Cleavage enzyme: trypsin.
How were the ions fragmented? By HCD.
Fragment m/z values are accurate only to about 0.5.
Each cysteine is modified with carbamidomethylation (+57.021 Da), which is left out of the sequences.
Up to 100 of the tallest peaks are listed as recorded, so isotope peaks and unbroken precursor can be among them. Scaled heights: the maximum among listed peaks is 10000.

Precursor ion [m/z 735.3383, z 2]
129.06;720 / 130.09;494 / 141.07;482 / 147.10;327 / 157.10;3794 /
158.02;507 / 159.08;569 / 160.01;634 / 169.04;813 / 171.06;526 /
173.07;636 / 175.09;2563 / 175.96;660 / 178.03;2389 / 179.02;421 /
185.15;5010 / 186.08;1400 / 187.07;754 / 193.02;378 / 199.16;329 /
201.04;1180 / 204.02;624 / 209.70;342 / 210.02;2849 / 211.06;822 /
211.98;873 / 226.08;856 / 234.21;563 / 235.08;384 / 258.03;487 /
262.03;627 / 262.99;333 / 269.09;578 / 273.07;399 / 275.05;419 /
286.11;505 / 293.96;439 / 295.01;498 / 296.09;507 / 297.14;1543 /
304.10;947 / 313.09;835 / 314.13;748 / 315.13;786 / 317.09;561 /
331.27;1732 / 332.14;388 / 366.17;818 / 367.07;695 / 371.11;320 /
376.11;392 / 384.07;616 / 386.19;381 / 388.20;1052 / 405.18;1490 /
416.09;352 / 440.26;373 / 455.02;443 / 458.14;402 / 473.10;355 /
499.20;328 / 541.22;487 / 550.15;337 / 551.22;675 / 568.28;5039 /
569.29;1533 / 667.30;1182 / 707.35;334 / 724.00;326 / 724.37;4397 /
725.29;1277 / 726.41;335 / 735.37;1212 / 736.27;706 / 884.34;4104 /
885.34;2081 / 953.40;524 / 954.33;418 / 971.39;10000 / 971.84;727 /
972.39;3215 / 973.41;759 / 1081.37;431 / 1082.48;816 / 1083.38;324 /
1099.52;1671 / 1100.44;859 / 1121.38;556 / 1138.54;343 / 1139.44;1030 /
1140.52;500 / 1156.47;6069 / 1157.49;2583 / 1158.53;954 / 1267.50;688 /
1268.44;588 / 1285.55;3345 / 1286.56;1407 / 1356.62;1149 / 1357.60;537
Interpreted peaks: 157.10 = a2 or y1-H2O, 175.09 = y1, 185.15 = b2, 296.09 = b3-H2O, 297.14 = b3-NH3, 304.10 = y2, 314.13 = b3, 371.11 = b4, 388.20 = y3-NH3, 405.18 = y3, 499.20 = b5, 551.22 = y4-NH3, 568.28 = y4, 569.29 = y4+i, 667.30 = y5, 707.35 = y6-NH3, 724.37 = y6, 725.29 = y6+i, 884.34 = y7, 953.40 = y8-H2O, 971.39 = y8, 1081.37 = y9-H2O, 1082.48 = y9-NH3, 1083.38 = y9-NH3+i, 1099.52 = y9, 1100.44 = y9+i, 1139.44 = y10-NH3, 1140.52 = y10-NH3+i, 1156.47 = y10, 1157.49 = y10+i, 1285.55 = y11, 1286.56 = y11+i, 1356.62 = y12, 1357.60 = y12+i
Peptide call: LAEGQSCGVYTER
Confidence: confident
PTMs: only the fixed ones
Chemical formula: C60H96N18O23S
Theoretical neutral mass: 1468.6616 Da
Mass error: +0.3 ppm
Explained intensity: 59%
Backbone bonds with an ion: 12 of 12
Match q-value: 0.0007
Precursor neutral mass: 1468.662 Da
Termini: one end was not made by the enzyme
Order taken from the database: none